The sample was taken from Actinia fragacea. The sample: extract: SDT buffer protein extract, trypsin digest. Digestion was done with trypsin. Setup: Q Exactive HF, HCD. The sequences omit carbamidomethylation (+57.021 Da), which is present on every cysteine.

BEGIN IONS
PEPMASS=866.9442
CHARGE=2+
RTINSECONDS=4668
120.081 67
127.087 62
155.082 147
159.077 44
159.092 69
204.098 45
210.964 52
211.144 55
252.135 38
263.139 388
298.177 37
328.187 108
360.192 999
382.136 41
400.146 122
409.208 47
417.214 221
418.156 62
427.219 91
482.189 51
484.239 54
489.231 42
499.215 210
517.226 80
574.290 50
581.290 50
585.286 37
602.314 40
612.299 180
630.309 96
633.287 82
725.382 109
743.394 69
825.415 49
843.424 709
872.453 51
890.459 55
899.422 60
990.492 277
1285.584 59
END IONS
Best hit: SAGSDVLLFPLSEGPPF
Certainty: 99%
Chemical formula: C81H121N17O25 | Mass error: +1.1 ppm | Bond coverage: 10 of 16 | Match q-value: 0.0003 | Protein: Aminopeptidase W07G4.4 (LOC116302420, A0A6P8IMG4) | Protein positions: 55-71 | Measured neutral mass: 1731.874 Da | Peptide ends: one end was not made by the enzyme | Residues the ladder does not order: S1-A2, G3-D5, P10-L11, S12-E13, P16-F17
Assignments: y3+ 360.192, y8+ 843.424, y2+ 263.139, y9+ 990.492, y4+ 417.214, b6-H2O+ 499.215, b7-H2O+ 612.299, internal-GP 155.082, b5-H2O+ 400.146, b8-H2O+ 725.382, internal-DVL 328.187, b7+ 630.309, internal-PLSE 427.219, y6+ 633.287, b6+ 517.226, b8+ 743.394, F immonium 120.081, b5+ 418.156, internal-GP-CO 127.087, internal-PL 211.144, b9+ 890.459, internal-PLSEG 484.239, b9-H2O+ 872.453, internal-PLSEGP 581.290, y8-H2O+ 825.415, b2+ 159.077, a6+ 489.231, a7+ 602.314, internal-GPP 252.135, internal-PLS 298.177